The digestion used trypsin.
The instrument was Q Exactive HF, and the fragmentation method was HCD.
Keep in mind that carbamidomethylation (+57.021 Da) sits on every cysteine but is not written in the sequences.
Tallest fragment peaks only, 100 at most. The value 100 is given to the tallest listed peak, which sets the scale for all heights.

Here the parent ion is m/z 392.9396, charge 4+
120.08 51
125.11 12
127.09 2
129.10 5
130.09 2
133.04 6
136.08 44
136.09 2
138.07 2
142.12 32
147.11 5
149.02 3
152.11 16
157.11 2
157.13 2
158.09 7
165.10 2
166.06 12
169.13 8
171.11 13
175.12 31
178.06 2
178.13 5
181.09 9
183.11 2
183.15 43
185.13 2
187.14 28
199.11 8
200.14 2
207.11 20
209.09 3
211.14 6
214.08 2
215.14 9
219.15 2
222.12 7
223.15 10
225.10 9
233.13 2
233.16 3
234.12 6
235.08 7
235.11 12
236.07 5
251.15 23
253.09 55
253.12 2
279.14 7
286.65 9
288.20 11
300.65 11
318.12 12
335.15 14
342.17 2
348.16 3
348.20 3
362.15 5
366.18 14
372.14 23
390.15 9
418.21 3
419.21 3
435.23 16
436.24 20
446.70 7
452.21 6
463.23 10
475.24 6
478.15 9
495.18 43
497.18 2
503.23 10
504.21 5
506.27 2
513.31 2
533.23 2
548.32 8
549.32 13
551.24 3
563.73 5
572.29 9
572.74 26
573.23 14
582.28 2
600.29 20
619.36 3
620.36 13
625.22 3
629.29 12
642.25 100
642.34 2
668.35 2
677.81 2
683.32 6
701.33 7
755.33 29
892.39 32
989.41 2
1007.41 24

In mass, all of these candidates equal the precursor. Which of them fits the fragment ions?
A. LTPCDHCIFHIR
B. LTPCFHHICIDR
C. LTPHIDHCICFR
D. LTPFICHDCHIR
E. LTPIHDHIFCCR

E

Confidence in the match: high, 99%
Peak labels: imm. F (120.08) | imm. C(cam) (133.04) | y1-H2O (157.11) | y1-NH3 (158.09) | y1 (175.12) | a2 (187.14) | b2 (215.14) | y2-NH3 (318.12) | y2 (335.15) | int. PIH (348.20) | int. IHD (366.18) | int. HDH (390.15) | y6^2 (446.70) | y10^3 (452.21) | int. PIHD (463.23) | y3-NH3 (478.15) | y3 (495.18) | y7^2 (504.21) | y8-H2O^2 (563.73) | y8^2 (572.74) | int. PIHDH (600.29) | y4-NH3 (625.22) | y9^2 (629.29) | y4 (642.25) | y10^2 (677.81) | y5 (755.33) | y6 (892.39) | y7-H2O (989.41) | y7 (1007.41)